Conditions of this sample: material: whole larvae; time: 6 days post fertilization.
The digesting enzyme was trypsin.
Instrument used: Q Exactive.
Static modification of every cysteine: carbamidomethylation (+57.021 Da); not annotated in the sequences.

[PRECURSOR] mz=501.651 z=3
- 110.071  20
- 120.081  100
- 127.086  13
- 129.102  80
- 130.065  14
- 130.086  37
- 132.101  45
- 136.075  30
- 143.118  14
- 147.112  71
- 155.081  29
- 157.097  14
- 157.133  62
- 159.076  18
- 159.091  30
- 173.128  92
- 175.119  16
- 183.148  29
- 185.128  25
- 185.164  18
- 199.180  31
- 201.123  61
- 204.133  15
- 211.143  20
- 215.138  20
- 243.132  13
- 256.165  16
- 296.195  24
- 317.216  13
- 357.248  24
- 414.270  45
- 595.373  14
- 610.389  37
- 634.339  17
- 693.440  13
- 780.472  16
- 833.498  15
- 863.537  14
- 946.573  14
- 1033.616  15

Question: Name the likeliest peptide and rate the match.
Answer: {"LSILGRPGVPVGPIK": "high, 99%"}

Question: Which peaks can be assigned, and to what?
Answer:
m/z 147.112: y1
m/z 357.248: y3
m/z 414.270: y4
m/z 610.389: y6
m/z 863.537: y9
m/z 595.373: y12++
m/z 201.123: b2
m/z 129.102: y1-H2O
m/z 130.086: y1-NH3
m/z 296.195: b3-H2O
m/z 173.128: a2

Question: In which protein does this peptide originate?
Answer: Titin isoform X1 (ttn.2, A0AC58GHF7), residues 14907 to 14921.

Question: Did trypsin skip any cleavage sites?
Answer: Zero missed sites.

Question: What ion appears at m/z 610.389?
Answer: The ion y6 accounts for m/z 610.389: the last 6 residues (PVGPIK), charge 1+.